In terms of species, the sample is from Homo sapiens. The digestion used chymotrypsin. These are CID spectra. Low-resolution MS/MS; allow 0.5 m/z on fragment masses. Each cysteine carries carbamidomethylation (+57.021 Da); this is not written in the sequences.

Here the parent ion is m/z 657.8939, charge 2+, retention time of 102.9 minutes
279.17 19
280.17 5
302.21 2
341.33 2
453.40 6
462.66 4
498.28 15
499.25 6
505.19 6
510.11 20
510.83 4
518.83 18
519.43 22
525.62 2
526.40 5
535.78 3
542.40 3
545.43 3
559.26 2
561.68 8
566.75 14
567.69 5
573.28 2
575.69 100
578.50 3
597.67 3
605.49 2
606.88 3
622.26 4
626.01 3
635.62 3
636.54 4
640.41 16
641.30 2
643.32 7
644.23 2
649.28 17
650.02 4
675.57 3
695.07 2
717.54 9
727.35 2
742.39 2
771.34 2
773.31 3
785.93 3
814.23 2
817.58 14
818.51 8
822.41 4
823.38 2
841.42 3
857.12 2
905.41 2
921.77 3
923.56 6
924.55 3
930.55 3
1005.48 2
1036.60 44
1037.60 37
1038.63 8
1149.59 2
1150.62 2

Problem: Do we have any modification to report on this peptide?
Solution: No modifications to list.

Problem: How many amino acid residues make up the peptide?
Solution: Its length is 11 residues.

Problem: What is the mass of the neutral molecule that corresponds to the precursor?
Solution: Evaluating 2 × (m/z − 1.00728) gives 1313.773 Da.

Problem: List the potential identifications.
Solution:
1. IREVPLNTIIF (near certain, 99%)

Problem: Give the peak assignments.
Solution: 279.17 = y2 | 498.28 = b4 | 499.25 = b4 isotope | 518.83 = b9++ | 575.69 = b10++ | 817.58 = y7 | 818.51 = y7 isotope | 822.41 = b7 | 823.38 = b7 isotope | 923.56 = b8 | 924.55 = b8 isotope | 1036.60 = b9 | 1037.60 = b9 isotope

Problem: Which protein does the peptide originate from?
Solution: Antithrombin-III (SERPINC1, P01008), residues 444 to 454.

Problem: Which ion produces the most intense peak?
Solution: Peak at m/z 575.69, assigned b10++: the first 10 residues (IREVPLNTII), charge 2+.

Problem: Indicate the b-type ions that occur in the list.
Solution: b4, b7, b8, b9 and b10.